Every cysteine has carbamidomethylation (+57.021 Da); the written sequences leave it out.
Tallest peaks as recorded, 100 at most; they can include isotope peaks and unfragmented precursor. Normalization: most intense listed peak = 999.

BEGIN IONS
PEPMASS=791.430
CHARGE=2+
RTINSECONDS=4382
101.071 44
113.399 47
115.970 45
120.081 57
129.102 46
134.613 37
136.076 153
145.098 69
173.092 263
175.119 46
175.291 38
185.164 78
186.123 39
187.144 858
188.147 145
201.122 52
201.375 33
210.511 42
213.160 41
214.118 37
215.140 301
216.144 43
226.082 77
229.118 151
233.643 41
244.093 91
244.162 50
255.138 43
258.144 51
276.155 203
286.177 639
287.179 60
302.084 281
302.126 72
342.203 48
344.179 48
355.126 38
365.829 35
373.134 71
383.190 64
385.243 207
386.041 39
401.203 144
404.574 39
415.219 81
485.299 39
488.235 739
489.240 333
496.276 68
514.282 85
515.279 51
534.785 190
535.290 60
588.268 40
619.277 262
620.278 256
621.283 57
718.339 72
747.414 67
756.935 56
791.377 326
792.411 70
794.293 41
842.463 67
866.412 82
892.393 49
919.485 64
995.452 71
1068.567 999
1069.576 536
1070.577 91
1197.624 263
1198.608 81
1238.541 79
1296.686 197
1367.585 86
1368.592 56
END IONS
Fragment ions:
m/z 244.162: y2
m/z 842.463: y9
m/z 1068.567: y11
m/z 534.785: y11^2+
m/z 1197.624: y12
m/z 1296.686: y13
m/z 173.092: b2
m/z 286.177: b3
m/z 385.243: b4
m/z 514.282: b5
m/z 129.102: y1-H2O
m/z 496.276: b5-H2O
m/z 866.412: b9-H2O
m/z 145.098: a2
m/z 258.144: int GSI
m/z 342.203: int IVE
m/z 287.179: b3 iso1
m/z 535.290: y11^2+ iso1
m/z 1069.576: y11 iso1
m/z 1070.577: y11 iso2
Sequence: TAIVEPEGSILNGGPK
Match confidence: highly likely
Not ruled out: none close
Modified residues: none; Molecular formula: C69H116N18O24; Theoretical neutral mass: 1580.8410 Da; Cleavages seen: 6 of 15; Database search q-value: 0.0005; From protein: Cysteine synthase (BSQ49_06495, A0A3Q8CSX2); Protein positions: 200-215; Order not fixed by the main ion series: T1-A2, P6-E7, G8-G14, P15-K16
Likely interfering peptide: TLENEEFVMPDEK, 2+, precursor 790.86. Ions: b2 215.140, y2 276.155, b3 344.179, y4 488.235, y5 619.277, y6 718.339

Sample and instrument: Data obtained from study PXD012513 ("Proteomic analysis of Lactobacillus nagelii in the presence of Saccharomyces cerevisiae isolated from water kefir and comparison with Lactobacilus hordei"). Label-free proteomics of water kefir lactic acid bacteria (Lactobacillus nagelii and Lactobacillus hordei) grown alone or in co-culture with Saccharomyces cerevisiae, to predict metabolic exchange between bacteria and yeast. Cultures were grown in water kefir medium for 10 h in triplicate; this dataset holds a single-culture L. hordei run. Recorded for this sample: organism: Liquorilactobacillus hordei; strain: TMW 1.1822; material: whole culture cells; treatment: none (single culture); time: 10 hour; medium: water kefir medium. enzyme=trypsin. These are HCD spectra acquired on Q Exactive HF.